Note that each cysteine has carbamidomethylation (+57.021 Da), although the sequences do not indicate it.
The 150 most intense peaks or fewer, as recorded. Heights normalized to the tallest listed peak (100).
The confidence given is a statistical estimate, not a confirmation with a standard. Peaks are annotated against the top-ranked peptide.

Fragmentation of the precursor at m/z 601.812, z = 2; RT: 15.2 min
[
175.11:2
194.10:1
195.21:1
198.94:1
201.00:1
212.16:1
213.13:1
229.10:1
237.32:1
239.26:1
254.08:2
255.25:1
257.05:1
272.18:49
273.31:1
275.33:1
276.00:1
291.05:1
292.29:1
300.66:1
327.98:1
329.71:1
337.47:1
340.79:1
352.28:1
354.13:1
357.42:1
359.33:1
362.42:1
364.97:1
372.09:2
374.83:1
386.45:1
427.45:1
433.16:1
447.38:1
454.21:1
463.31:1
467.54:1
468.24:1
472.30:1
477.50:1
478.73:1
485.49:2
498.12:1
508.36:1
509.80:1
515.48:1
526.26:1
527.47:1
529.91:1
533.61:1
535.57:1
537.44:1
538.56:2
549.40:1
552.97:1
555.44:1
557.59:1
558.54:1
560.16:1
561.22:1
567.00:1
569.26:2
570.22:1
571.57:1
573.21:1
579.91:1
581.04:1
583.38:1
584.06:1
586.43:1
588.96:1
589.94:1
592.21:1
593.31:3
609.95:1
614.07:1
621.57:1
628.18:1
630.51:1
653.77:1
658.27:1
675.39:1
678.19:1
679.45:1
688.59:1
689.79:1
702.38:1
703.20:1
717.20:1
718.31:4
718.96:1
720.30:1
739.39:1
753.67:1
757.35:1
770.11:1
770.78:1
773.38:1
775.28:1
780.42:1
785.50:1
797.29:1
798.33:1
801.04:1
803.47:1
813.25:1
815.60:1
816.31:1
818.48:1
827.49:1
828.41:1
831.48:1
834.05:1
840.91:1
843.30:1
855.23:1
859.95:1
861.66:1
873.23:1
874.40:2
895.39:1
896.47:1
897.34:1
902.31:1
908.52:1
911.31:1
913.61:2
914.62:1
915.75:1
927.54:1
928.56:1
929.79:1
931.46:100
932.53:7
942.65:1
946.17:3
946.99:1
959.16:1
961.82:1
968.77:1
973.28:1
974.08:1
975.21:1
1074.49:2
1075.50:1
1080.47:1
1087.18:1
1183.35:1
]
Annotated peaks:
931.46 → b8
272.18 → y2
932.53 → b8+i
718.31 → y6
1074.49 → y9
175.11 → y1
913.61 → b8-H2O
914.62 → b8-H2O+i
1075.50 → y9+i
Peptide call: KQDLPAYDPR - 99%
PTMs: none
Theoretical neutral mass: 1201.6091 Da
Bonds covered: 4 of 9
Residues the ladder does not order: Q2-L4, P5-D8

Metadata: Species in the dataset: Acetobacterium wieringae and Anaerotignum neopropionicum DSM 3847. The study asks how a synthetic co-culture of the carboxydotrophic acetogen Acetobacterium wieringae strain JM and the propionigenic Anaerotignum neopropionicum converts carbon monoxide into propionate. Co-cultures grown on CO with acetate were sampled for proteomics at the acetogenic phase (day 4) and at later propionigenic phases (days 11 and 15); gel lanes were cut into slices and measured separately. Conditions of this sample: strain: Acetobacterium wieringae strain JM + Anaerotignum neopropionicum DSM 3847; material: cell pellet; treatment: carbon monoxide with 20 mM acetate; medium: basal medium with 1 mM formate, 0.1 g/L yeast extract, 20 mM acetate, CO/N2/CO2 (50:30:20) headspace; time: day 4; extract: SDS lysate, in-gel trypsin digest; fraction: gel slice 2. The peptides come from proteins digested with trypsin. Which instrument and fragmentation? LTQ Orbitrap and CID. MS2 resolution: low (0.5 m/z tolerance).